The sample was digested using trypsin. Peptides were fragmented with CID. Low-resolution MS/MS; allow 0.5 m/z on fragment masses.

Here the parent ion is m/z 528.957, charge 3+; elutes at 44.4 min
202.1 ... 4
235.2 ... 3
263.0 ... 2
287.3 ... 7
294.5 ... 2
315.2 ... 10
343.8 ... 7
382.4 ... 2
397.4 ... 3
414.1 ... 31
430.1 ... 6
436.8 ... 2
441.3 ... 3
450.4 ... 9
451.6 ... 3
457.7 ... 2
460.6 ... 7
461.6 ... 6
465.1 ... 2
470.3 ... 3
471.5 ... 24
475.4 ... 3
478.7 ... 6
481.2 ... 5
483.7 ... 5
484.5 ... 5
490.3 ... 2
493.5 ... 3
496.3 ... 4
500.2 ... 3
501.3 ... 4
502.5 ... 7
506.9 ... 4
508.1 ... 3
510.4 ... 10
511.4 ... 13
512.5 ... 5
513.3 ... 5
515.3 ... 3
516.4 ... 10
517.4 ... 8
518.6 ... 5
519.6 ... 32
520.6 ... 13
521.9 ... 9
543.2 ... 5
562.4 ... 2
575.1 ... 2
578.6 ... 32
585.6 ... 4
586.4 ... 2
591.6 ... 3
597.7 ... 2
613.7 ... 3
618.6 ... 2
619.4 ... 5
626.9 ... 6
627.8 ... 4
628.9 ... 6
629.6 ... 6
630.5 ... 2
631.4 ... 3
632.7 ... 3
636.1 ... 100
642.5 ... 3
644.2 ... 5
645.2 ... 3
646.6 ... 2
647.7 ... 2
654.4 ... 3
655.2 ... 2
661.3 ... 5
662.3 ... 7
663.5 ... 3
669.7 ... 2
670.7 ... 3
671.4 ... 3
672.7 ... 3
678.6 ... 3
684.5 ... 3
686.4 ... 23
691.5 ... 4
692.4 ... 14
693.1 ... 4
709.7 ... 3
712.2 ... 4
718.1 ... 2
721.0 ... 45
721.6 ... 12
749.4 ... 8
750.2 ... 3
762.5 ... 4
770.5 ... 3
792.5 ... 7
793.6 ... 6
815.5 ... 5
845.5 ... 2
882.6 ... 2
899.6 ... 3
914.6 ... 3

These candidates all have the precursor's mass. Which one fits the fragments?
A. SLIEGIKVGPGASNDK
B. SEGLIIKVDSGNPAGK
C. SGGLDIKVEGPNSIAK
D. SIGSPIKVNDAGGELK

C (SGGLDIKVEGPNSIAK). b and y ions matched to peaks: 8 for A, 10 for B, 23 for C and 6 for D.

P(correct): 0.99
Peaks accounted for:
202.1,b3
315.2,b4
430.1,b5
450.4,b9 2+
521.9,y10 2+
543.2,b6
578.6,y11 2+
636.1,y12 2+
671.4,b7
686.4,y7
692.4,y13 2+
721.0,y14 2+
749.4,y15 2+
815.5,y8
899.6,b9
914.6,y9